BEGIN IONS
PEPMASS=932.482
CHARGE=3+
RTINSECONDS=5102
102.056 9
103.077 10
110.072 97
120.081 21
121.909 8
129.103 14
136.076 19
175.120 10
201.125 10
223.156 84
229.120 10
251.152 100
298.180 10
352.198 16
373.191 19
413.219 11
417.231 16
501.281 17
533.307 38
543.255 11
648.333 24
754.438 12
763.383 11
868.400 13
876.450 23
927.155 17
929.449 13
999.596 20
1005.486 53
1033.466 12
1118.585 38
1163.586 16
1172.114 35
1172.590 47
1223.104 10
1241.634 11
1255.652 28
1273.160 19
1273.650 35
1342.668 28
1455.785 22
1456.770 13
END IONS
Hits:
#1 HLTTPFQLSSEVLSHIEIDDSTGLR (confidence 99%)
Modified residues: none; Elemental formula: C122H195N33O42; Bond coverage: 14 of 24; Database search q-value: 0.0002; Protein match: Glucokinase-1 (GLK1, P17709); Neutral mass: 2794.424 Da; Order not shown by the fragments: H1-L2, P5-Q7, S9-E11, V12-L13, I18-D19, S21-L24
Fragment assignments: 102.056 imm E; 110.072 imm H; 120.081 imm F; 175.120 y(1); 201.125 LS internal; 223.156 a(2); 229.120 EV internal; 251.152 b(2); 352.198 b(3); 373.191 PFQ internal; 413.219 b(7)^2; 533.307 y(5); 648.333 y(6); 876.450 y(8); 929.449 y(17)^2; 1005.486 y(9); 1118.585 y(10); 1163.586 y(21)-17^2; 1172.114 y(21)^2; 1241.634 b(11); 1255.652 y(11); 1273.160 y(23)^2; 1342.668 y(12)

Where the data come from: The sample analysed here came from Saccharomyces cerevisiae. Sample conditions: material: mitochondria; genotype: fmp40 deletion; method: Orbitrap Exploris 480, DDA positive mode. Protease used: trypsin. Dissociation method: HCD.